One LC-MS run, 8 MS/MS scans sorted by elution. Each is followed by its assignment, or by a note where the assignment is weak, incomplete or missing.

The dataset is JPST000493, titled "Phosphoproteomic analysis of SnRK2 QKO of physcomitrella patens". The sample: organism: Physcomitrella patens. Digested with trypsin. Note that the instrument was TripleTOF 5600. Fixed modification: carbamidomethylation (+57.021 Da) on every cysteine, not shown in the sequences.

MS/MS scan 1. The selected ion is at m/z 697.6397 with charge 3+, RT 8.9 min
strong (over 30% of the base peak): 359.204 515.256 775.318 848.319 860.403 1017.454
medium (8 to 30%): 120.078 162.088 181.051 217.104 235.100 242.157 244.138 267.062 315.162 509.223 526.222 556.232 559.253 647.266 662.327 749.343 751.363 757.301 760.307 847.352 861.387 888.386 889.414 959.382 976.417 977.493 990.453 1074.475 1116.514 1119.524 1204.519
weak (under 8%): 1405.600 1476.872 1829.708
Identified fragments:
y3 +PSR 359.204
y6 +FSS[Phospho] 760.307
y9 +VQS 1074.475
b7 775.318
b9 +IE 1017.454
b9^2+ 509.223
b10 +V 1116.514
y2-18 244.138
y5-98 515.256
y6-98 662.327
y7-98 749.343
b7-18 757.301
immonium F 120.078
Potential peptides:
1. GREDESTIEVQSFSS[Phospho]PSR: 80%
2. GREDESTIEVQSFS[Phospho]SPSR: 5%
Positional isomers that this scan does not fully resolve.

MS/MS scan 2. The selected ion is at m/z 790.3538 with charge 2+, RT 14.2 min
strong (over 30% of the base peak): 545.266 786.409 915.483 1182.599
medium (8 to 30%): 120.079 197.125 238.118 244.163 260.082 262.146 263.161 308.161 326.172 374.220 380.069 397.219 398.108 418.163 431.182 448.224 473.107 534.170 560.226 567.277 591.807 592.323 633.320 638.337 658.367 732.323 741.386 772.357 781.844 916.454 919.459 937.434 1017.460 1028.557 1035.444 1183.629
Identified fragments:
y2 +SR 262.146
y5 +PGE 545.266
y7 +QL 786.409
y9 +IE 1028.557
y11 +PG 1182.599
y11^2+ 591.807
b9 1035.444
y4-17 431.182
y12-98^2+ 633.320
b5-18 534.170
b6-98 567.277
prec-17^2+ 781.844
Potential peptides:
1. EST[Phospho]PGIEQLPGESR: 85%
2. ES[Phospho]TPGIEQLPGESR: 10%
Positional isomers that this scan does not fully resolve.

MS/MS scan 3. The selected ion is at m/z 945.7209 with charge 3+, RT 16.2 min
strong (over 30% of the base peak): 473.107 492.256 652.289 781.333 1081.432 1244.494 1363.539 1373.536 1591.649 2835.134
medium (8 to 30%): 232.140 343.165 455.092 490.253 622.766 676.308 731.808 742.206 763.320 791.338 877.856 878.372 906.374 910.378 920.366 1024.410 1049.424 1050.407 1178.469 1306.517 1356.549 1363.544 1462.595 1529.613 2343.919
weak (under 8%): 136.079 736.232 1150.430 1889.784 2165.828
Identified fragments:
y2 +GR 232.140
y4 +PY 492.256
y5 +C 652.289
y6 +E 781.333
y7 +E 910.378
y8 +N 1024.410
y9 +G 1081.432
y10 +Y 1244.494
y11 +E 1373.536
y13 +GV 1529.613
b6 676.308
b7 +D 791.338
b8 +E 920.366
b9 +E 1049.424
b10 +E 1178.469
b11 +Q 1306.517
b12 +G 1363.539
b13 +V 1462.595
b13^2+ 731.808
b14 +E 1591.649
b15^2+ +Y 877.856
b16^2+ +G 906.374
b20 2343.919
y6-18 763.320
b19-18 2165.828
prec 2835.134
Potential peptides:
1. RADFGEDEEEQGVEYGNEECPYGR: 99%

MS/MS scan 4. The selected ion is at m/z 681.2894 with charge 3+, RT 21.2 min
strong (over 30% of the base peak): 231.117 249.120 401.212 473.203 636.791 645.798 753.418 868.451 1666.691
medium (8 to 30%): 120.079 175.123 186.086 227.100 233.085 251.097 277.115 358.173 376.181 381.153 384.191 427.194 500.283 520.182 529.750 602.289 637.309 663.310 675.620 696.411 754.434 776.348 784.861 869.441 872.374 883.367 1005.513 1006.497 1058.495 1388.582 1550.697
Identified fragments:
y3 +PER 401.212
y4 +V 500.283
y6 +PV 696.411
y7 +G 753.418
y8 +D 868.451
y9 +H 1005.513
y12 +SS[Phospho]E 1388.582
y14 +DY 1666.691
y15^2+ +V 883.367
b2 +EF 277.115
b3 +V 376.181
y3-17 384.191
y11-98^2+ 602.289
y12-98^2+ 645.798
y14-98^2+ 784.861
b3-18 358.173
b4-18 473.203
a2 249.120
prec-17^3+ 675.620
immonium F 120.079
Potential peptides:
1. EFVDYSS[Phospho]EHDGPVVPER: 95%

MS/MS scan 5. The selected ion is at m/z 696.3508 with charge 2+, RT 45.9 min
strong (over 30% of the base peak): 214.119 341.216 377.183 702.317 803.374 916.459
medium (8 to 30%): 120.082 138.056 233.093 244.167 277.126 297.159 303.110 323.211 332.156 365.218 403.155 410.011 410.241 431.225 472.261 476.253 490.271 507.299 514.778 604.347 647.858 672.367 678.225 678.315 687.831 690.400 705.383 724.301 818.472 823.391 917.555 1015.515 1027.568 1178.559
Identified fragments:
y2 +PK 244.167
y3 +P 341.216
y6 +PPS[Phospho] 702.317
y7 +T 803.374
y8 +L 916.459
y9 +V 1015.515
b2 +VN 214.119
b3 +Y 377.183
b4 +V 476.253
y3-18 323.211
y4-98 410.241
y5-98 507.299
y6-98 604.347
y7-98 705.383
y8-98 818.472
y9-98 917.555
b6-18 672.367
prec-17^2+ 687.831
int NYVL 490.271
Potential peptides:
1. VNYVLTPPS[Phospho]PPK: 99%

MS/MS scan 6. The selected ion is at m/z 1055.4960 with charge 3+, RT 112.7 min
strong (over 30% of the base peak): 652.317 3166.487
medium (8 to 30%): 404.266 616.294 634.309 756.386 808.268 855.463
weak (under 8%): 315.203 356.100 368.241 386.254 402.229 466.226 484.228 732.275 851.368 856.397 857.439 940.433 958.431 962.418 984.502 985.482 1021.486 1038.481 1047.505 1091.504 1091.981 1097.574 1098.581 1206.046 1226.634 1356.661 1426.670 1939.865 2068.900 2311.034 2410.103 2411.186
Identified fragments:
y3 +PAK 315.203
y4 +S 402.229
y7 +PQE 756.386
y8 +V 855.463
y9 +E 984.502
y10 +L 1097.574
y11 +E 1226.634
Potential peptides:
1. VNEAS[Phospho]PTPPTHDLVEAAEELEVPQESPAK: 50%
2. VNEASPT[Phospho]PPTHDLVEAAEELEVPQESPAK: 35%
3. VNEASPTPPT[Phospho]HDLVEAAEELEVPQESPAK: 5%
Positional isomers that this scan does not fully resolve.

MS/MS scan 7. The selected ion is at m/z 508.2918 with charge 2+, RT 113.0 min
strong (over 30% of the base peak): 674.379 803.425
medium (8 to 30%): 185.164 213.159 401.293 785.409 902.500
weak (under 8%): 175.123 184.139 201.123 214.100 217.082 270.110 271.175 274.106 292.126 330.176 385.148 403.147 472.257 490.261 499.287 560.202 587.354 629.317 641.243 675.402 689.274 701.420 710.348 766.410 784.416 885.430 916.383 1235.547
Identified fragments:
y3 +IIR 401.293
y5 +AD 587.354
y6 +S 674.379
y7 +E 803.425
y8 +V 902.500
b2 +IV 213.159
y2-17 271.175
y7-18 785.409
a2 185.164
prec-18^2+ 499.287
int ES 217.082
int SAD 274.106
int ESAD 403.147
Potential peptides:
1. IVESADIIR: 99%

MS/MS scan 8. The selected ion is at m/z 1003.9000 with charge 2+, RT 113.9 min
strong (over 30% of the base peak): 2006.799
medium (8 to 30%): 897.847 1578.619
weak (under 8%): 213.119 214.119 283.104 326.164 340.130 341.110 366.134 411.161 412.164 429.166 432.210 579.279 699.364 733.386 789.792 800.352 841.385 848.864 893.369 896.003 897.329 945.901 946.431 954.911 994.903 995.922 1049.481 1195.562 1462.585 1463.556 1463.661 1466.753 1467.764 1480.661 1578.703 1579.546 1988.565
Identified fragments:
y7 893.369
y14 1578.619
b5 429.166
y4-98 432.210
y13-18 1463.556
y14-98 1480.661
b3-18 283.104
b4-18 340.130
b4-17 341.110
b5-18 411.161
b10-17 897.329
prec-98^2+ 954.911
prec-18^2+ 994.903
prec 2006.799
Potential peptides:
1. EGNGAPGEDSEASYLKS[Phospho]SE: 30%
2. EGNGAPGEDSEASYLKSS[Phospho]E: 20%
3. EGNGAPGEDSEAS[Phospho]YLKSSE: 5%
Positional isomers that this scan does not fully resolve.